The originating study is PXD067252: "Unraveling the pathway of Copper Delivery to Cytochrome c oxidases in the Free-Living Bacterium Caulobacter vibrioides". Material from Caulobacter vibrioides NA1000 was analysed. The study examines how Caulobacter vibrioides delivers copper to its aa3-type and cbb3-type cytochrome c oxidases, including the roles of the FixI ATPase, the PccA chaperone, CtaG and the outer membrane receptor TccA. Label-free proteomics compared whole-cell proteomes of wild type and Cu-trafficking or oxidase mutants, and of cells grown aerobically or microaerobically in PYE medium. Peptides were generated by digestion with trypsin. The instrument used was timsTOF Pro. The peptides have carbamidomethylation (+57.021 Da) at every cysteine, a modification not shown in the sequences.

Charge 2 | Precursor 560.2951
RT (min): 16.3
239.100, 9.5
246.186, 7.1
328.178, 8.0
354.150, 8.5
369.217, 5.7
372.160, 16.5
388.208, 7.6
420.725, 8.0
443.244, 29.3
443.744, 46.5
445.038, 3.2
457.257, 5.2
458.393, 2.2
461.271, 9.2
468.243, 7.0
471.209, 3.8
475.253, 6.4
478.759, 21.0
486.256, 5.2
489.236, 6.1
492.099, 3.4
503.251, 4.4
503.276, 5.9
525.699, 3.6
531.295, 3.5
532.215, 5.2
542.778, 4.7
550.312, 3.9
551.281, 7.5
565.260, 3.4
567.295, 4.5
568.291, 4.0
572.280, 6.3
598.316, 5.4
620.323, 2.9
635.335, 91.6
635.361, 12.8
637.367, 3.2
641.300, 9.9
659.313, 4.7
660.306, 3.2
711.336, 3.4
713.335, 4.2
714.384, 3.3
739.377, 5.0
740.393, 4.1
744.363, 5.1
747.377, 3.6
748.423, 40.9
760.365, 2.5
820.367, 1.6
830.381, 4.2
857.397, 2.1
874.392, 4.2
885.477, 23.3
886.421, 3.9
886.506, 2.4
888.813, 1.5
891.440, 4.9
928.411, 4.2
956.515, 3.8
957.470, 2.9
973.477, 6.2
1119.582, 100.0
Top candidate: YAHLSSTNVK
Estimated probability: 99%
PTMs: none
Formula: C49H78N14O16
Monoisotopic mass: 1118.5720 Da
Error: +3.2 ppm
Explained intensity: 60%
Cleavages seen: 9 of 9
Protein match: Cell division protein DipM (dipM, A0A0H3C9Q9)
Protein positions: 550-559
Taxon: Caulobacter vibrioides
Termini: one end was not made by the enzyme
Order not fixed by the main ion series: none
Fragment matches: 461.271 (y4), 635.335 (y6 +SS), 748.423 (y7 +L), 885.477 (y8 +H), 443.244 (y8++), 956.515 (y9 +A), 478.759 (y9++), 372.160 (b3 +YAH), 572.280 (b5 +LS), 659.313 (b6 +S), 760.365 (b7 +T), 874.392 (b8 +N), 973.477 (b9 +V), 354.150 (b3-H2O), 641.300 (b6-H2O), 551.281 (precursor-H2O++), 1119.582 (precursor)